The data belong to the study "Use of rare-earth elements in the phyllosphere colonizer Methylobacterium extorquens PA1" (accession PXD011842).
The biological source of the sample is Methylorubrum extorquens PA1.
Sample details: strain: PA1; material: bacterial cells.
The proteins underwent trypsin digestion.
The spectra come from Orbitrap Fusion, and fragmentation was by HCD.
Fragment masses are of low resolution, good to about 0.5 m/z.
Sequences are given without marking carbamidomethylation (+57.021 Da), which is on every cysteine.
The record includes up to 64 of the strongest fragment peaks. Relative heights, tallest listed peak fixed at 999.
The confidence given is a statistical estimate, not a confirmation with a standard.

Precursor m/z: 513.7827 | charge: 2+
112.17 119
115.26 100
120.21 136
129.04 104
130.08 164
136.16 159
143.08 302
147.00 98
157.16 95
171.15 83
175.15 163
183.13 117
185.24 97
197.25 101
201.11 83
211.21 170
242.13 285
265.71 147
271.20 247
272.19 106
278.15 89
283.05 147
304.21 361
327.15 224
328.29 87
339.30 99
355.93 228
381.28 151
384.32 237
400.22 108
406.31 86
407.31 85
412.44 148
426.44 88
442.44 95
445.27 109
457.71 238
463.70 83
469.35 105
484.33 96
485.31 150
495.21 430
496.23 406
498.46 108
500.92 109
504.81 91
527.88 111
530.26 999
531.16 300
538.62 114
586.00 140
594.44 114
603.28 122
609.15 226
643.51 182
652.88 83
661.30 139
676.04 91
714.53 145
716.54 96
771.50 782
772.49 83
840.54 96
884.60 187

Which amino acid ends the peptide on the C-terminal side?
R = arginine.

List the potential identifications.
AALGAIPEER (prob. 99%)

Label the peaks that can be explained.
175.15 -> y1, 304.21 -> y2, 530.26 -> y4, 643.51 -> y5, 714.53 -> y6, 771.50 -> y7, 884.60 -> y8, 143.08 -> b2, 384.32 -> b5, 594.44 -> b7, 157.16 -> y1-H2O, 504.81 -> p-H2O 2+, 531.16 -> y4 13C, 772.49 -> y7 13C

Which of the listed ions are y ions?
y1, y2, y4, y5, y6, y7 and y8.

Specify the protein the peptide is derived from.
Metal ABC transporter substrate-binding protein (KEC54_16070, A0AAX3W9K9), residues 190 to 199; number of other genes with the same peptide: 1.

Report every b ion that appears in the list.
b2, b5 and b7.